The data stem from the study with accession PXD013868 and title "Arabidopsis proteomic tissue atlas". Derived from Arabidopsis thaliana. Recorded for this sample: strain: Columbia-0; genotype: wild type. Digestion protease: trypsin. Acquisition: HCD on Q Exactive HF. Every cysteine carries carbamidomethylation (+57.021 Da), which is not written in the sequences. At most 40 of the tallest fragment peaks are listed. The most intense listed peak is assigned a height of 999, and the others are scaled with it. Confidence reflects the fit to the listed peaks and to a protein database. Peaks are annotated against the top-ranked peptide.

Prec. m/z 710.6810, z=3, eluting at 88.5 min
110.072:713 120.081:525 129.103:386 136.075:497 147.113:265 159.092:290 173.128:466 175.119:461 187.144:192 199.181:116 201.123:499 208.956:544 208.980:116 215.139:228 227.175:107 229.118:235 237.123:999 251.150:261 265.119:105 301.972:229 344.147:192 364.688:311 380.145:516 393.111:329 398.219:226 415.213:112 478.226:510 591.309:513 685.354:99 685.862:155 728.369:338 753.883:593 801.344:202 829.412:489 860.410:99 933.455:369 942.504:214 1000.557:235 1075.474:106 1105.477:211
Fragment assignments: imm H at 110.072, imm Y at 136.075, int. LS-CO at 173.128, y1 at 175.119, int. LT-CO at 187.144, int. LL-CO at 199.181, int. LS at 201.123, int. LT at 215.139, int. LL at 227.175, a2 at 237.123, int. LH at 251.150, b2 at 265.119, y6^2 at 364.688, b3 at 380.145, y7^2 at 415.213, y4 at 478.226, y5 at 591.309, y12^2 at 685.354, y12^2 13C at 685.862, y6 at 728.369, y13^2 at 753.883, y7 at 829.412, y16^2 at 933.455, y8 at 942.504
Proposed sequence: TYDMLHANELLTHLSSER
Chance of being right: 99%
Next best: none
Precursor mass error: +0.0 ppm | Cleavages seen: 10 of 17 | Order not shown by the fragments: T1-Y2, M4-L5, A7-L10, S15-E17